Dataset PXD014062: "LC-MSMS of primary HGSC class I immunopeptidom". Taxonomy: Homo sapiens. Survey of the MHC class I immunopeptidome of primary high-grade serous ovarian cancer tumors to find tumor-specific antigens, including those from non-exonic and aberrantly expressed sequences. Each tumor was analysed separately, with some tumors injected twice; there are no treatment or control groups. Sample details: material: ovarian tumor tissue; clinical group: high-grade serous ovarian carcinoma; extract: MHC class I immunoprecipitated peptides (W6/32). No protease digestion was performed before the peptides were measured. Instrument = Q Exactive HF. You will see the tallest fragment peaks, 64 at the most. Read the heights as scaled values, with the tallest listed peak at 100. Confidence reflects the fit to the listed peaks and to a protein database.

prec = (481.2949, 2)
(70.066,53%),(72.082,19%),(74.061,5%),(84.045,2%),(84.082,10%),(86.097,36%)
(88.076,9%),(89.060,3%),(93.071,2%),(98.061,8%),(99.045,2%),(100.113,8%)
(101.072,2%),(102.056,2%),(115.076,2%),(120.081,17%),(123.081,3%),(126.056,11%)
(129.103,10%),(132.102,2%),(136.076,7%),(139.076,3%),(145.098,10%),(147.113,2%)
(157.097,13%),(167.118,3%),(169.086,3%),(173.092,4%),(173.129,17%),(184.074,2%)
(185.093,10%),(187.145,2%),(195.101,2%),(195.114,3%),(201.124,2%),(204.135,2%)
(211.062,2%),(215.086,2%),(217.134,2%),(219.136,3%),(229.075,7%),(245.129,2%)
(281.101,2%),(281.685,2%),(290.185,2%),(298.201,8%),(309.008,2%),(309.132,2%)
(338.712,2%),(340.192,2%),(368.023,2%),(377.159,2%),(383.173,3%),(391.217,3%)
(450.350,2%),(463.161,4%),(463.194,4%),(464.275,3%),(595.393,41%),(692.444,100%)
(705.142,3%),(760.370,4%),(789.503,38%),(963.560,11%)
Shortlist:
1. TAPPPLPRI (fairly high, 90%)
Modified residues: none | Mass error: -0.4 ppm | Protein: Proline-rich nuclear receptor coactivator 1 (PNRC1, Q12796) | Observed mass: 960.575 Da | Order not fixed by the main ion series: T1-A2, P5-R8
Peak assignments:
m/z 132.102: y1 +I
m/z 595.393: y5
m/z 298.201: y5^2+
m/z 692.444: y6 +P
m/z 789.503: y7 +P
m/z 173.092: b2 +TA
m/z 74.061: a1
m/z 145.098: a2
m/z 167.118: internal PP-28
m/z 195.114: internal PP
m/z 70.066: imm. P
m/z 86.097: imm. L/I